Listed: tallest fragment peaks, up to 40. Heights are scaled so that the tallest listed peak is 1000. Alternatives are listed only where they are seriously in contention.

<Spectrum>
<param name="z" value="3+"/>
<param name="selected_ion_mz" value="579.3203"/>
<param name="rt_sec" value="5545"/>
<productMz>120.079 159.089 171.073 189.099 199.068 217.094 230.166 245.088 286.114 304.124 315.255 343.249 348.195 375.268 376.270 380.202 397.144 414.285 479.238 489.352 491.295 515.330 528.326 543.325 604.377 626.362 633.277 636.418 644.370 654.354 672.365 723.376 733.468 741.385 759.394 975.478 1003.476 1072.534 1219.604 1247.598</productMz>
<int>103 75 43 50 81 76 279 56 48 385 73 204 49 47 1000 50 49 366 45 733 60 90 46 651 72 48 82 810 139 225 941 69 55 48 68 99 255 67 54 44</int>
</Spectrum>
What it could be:
  [TMT6plex]-IAEESN[Ammonia-loss]FPFIK[TMT6plex] (likely)
Precursor neutral mass: 1734.939 Da
Assignments: [(376.27, "y1"), (672.37, "b4"), (636.42, "y3"), (489.35, "y2"), (543.33, "b3"), (414.29, "b2"), (230.17, "cleaved tag"), (1003.48, "b7"), (654.35, "b4-H2O"), (343.25, "b1"), (644.37, "a4"), (120.08, "imm(F)"), (975.48, "a7"), (515.33, "a3"), (217.09, "int. N[Ammonia-loss]F-CO"), (315.26, "a1"), (759.39, "b5"), (245.09, "int. N[Ammonia-loss]F"), (733.47, "y4"), (1219.60, "a9"), (741.39, "b5-H2O"), (1247.60, "b9")]

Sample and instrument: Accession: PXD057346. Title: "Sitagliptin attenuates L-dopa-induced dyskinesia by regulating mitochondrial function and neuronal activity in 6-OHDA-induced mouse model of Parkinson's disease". Taxon: Mus musculus. Conditions of this sample: run type: fraction series; material: striatum; mixed conditions: vehicle + L-dopa and sitagliptin + L-dopa; fraction: fraction 07. Digestion: trypsin. Measured on Orbitrap Exploris 240 (HCD).